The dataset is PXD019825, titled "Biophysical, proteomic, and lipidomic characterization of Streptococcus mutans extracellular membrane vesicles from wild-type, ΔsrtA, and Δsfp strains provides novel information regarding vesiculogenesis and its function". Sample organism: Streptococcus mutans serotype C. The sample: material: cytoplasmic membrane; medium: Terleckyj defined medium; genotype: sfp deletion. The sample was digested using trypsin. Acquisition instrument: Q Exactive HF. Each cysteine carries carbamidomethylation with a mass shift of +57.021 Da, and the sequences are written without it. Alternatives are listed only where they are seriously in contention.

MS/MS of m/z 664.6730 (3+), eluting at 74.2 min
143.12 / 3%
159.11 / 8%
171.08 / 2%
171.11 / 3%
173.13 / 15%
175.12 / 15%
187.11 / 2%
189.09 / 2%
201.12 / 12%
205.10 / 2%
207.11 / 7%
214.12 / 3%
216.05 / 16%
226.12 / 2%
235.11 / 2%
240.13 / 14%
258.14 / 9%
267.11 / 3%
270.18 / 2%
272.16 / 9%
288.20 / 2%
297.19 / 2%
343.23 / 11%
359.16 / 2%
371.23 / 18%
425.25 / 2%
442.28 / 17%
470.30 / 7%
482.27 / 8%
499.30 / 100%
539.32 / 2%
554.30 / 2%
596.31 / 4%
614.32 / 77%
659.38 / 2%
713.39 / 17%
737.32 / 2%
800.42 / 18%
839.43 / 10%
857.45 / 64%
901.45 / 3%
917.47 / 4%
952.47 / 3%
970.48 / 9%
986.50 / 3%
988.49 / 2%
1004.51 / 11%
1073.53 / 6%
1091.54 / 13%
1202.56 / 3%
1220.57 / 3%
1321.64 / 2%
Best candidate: VTGLVNSTESFGSVDGPGIR
Probability: 0.99
Modifications: none | Formula: C85H138N24O31 | Calculated monoisotopic mass: 1990.9960 Da | Precursor error: +0.6 ppm | Intensity explained: 92% | Cleavages seen: 15 of 19 | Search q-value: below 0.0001 | Residues the ladder does not order: V1-T2, N6-S7, T8-E9, P17-G18
Annotated peaks: 143.12 int. GL-CO; 159.11 int. SV-CO; 171.08 int. ST-H2O; 171.11 int. GL; 173.13 a2; 175.12 y1; 187.11 int. SV; 189.09 int. ST; 201.12 b2; 205.10 int. FG; 207.11 int. SF-CO; 214.12 int. VN; 235.11 int. SF; 240.13 b3-H2O; 258.14 b3; 270.18 int. GLV; 272.16 int. TGL; 288.20 y2; 343.23 a4; 359.16 int. GSVD; 371.23 b4; 425.25 y4-NH3; 442.28 y4; 470.30 b5; 482.27 y5-NH3; 499.30 y5; 596.31 y6-H2O; 614.32 y6; 713.39 y7; 800.42 y8; 839.43 y9-H2O; 857.45 y9; 970.48 b10-H2O; 986.50 y10-H2O; 988.49 b10; 1004.51 y10; 1073.53 y11-H2O; 1091.54 y11; 1321.64 y13